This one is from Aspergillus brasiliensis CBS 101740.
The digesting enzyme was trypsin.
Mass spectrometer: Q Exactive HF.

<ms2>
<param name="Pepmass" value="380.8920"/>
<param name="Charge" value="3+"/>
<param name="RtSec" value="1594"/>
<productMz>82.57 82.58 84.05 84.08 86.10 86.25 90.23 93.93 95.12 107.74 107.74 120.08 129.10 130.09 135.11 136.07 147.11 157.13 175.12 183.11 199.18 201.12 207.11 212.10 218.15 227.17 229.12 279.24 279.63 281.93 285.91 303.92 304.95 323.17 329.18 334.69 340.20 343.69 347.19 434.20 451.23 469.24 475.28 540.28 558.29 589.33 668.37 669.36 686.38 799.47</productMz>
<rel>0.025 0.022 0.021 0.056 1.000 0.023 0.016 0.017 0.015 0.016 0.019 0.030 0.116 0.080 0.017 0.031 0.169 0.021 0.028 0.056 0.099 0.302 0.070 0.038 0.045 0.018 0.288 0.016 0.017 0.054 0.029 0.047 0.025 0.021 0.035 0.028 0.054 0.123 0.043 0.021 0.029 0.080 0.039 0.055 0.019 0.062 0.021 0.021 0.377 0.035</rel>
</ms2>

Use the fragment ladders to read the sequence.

In neutral form, the 3+ precursor at m/z 380.8920 has a mass of 1139.654 Da.

y ladder as read from the C-terminus, with water plus a proton (19.018) as the base:
y1 147.11: +128.09 = K
y2 218.15: +71.04 = A
y3 347.19: +129.04 = E
y4 475.28: +128.09 = K
y5 589.33: +114.05 = N
y6 686.38: +97.05 = P
y7 799.47: +113.09 = L/I
Last y ion to MH+: 341.19 = a gap (residues unknown)

These singly charged ions give only part of the sequence: [gap 341.19]LPNKEAK. Each L may be isoleucine.

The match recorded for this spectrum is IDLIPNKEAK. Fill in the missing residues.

341.19 = IDL (calculated 341.195)
The whole peptide comes to 1139.655 Da, against 1139.654 measured.

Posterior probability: 99%
Fragment matches:
84.05	imm(E-H2O)
84.08	imm(K-NH3)
86.10	imm(L/I)
129.10	y1-H2O
130.09	y1-NH3
147.11	y1
199.18	int(LI-CO)
201.12	a2
212.10	int(PN)
218.15	y2
227.17	int(LI)
229.12	b2
329.18	y3-H2O
334.69	y6-H2O 2+
340.20	int(PNK)
343.69	y6 2+
347.19	y3
469.24	int(PNKE)
475.28	y4
540.28	int(PNKEA)
589.33	y5
668.37	y6-H2O
669.36	y6-NH3
686.38	y6
799.47	y7